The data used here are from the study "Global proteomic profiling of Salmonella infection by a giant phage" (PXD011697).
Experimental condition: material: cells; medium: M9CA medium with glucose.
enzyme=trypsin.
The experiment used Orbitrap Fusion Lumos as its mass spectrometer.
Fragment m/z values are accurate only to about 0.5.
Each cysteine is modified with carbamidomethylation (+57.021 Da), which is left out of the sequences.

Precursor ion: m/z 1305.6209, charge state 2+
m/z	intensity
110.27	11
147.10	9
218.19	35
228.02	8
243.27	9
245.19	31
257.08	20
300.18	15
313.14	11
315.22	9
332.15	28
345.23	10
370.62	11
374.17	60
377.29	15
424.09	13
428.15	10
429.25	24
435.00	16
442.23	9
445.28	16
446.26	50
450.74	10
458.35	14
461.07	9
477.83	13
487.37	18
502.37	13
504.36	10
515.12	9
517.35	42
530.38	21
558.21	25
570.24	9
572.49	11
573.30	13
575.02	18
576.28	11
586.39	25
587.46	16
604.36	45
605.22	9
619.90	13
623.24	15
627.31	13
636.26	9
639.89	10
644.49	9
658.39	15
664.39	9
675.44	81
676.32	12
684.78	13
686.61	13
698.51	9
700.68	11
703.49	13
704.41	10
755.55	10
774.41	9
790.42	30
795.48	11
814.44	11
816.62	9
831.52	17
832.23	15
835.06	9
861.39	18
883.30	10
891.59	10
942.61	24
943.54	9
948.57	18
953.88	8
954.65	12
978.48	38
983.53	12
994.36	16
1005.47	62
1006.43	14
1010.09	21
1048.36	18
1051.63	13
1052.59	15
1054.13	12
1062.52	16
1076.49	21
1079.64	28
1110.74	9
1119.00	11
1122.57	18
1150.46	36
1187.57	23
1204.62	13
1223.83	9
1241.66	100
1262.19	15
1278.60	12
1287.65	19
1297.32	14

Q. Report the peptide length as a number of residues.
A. Its length is 25 residues.

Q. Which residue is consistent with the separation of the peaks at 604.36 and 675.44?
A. The spacing comes out at 71.08. That corresponds to alanine (A), residue mass 71.04.

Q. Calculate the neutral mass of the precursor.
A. 2609.227 Da [(m/z − 1.00728) × 2].

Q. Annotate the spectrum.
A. 675.44 [y7], 1005.47 [y11], 374.17 [b3], 446.26 [y4], 604.36 [y6], 517.35 [y5], 1150.46 [b10], 218.19 [y2], 245.19 [b2], 790.42 [y8], 332.15 [y3], 1079.64 [b9], 558.21 [b5], 942.61 [b8], 429.25 [y4-17], 1187.57 [y13-17], 530.38 [a5], 1076.49 [y12], 487.37 [b4], 948.57 [y10], 861.39 [y9], 1122.57 [a10], 1062.52 [b9-17], 658.39 [a6 or y7-17], 1006.43 [y11 M+1], 1204.62 [y13], 1051.63 [a9], 1278.60 [b11], 676.32 [y7 M+1], 814.44 [b7], 943.54 [b8 M+1], 605.22 [y6 M+1], 315.22 [y3-17], 835.06 [y17(2+)], 147.10 [y1]

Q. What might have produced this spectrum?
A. LMEIAQQQHAQQQAGSADASANNAK 99%

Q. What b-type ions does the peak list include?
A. b2, b3, b4, b5, b7, b8, b9, b10 and b11.